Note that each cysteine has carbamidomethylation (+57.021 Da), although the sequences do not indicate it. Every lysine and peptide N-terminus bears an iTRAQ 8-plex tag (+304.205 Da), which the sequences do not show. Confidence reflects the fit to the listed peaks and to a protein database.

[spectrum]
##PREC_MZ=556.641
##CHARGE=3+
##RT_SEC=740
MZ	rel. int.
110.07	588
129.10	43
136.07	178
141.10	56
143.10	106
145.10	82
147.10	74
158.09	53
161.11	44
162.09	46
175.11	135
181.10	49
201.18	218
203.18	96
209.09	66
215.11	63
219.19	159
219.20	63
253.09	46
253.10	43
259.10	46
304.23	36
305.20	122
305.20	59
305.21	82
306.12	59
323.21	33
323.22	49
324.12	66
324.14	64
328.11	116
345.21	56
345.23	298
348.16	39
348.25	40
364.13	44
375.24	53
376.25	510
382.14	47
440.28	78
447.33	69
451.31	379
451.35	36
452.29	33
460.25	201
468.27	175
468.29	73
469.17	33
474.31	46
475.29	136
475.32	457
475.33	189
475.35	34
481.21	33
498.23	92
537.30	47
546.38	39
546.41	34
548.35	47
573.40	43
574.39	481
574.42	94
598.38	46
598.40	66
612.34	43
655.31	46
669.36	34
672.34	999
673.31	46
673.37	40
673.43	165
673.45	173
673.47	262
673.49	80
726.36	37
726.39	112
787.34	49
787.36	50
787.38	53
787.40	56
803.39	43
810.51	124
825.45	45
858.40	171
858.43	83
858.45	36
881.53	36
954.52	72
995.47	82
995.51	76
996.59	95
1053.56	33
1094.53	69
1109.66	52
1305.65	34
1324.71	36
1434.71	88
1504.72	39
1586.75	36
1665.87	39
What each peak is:
672.34 y6
376.25 b1
574.39 b3
475.32 b2
345.23 y3
460.25 y4
673.45 b4
858.40 y8
810.51 b5
328.11 int. DPD
996.59 b7
498.23 y9++
995.47 y9
305.21 tag ion
447.33 a2
1094.53 y10
215.11 y2-NH3
787.36 y7
655.31 y6-NH3
348.25 a1
546.38 a3
1305.65 b10-H2O
Plausible peptides:
- AVVVHADPDDLGR (near certain)
Modified residues: only the fixed ones
Calculated mass: 1666.8945 Da
Intensity explained: 41%
Bond coverage: 9 of 12
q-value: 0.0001
Observed mass: 1666.901 Da

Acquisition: Species sampled: Arachis hypogaea. The sample: run type: fraction series; material: shell; extract: high-pH reversed-phase peptide fraction; itraq channels: mixed treatment conditions. The peptides come from proteins digested with trypsin. MS used: TripleTOF 5600.